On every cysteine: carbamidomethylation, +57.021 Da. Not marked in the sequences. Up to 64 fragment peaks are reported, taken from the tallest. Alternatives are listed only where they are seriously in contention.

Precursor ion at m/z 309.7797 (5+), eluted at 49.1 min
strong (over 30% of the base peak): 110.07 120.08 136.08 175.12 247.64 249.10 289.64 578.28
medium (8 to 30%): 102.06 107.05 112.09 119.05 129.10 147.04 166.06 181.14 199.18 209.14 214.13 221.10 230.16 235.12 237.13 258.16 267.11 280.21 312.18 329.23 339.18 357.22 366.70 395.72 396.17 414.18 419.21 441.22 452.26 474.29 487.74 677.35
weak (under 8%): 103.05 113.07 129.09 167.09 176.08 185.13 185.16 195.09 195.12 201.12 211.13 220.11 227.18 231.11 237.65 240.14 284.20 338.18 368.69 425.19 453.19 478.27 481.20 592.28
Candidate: RTVEGVLIVHEHR
Confidence: secure, 99%
Lower-ranked matches: none
Elemental formula: C67H113N23O19
Monoisotopic mass: 1543.8583 Da
Share of listed intensity explained: 39%
From protein: Cleavage and polyadenylation specificity factor subunit 5 (NUDT21, O43809)
Location: 78-90
Order not shown by the fragments: R1-T2, E4-V6
Peaks accounted for:
102.06 imm E
110.07 imm H
112.09 imm R-NH3
175.12 y1
230.16 a2
240.14 b2-H2O
258.16 b2
289.64 y4++
312.18 y2
329.23 a3
339.18 y5++
357.22 b3
395.72 y6++
441.22 y3
452.26 y7++
578.28 y4
677.35 y5

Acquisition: Organism(s): Homo sapiens. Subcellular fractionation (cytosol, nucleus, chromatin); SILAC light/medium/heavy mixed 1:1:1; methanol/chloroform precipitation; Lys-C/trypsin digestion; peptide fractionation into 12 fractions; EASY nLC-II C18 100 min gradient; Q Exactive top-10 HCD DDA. Recorded for this sample: material: cultured cells; method: SILAC triplex (light, medium, heavy), Q Exactive HCD DDA; mixed cell types: embryonic stem cells, embryonic stem cell-derived MSC, bone marrow-derived MSC; extract: nuclear protein fraction; fraction: 8. Digestion was done with trypsin. Peptide fragmentation: HCD.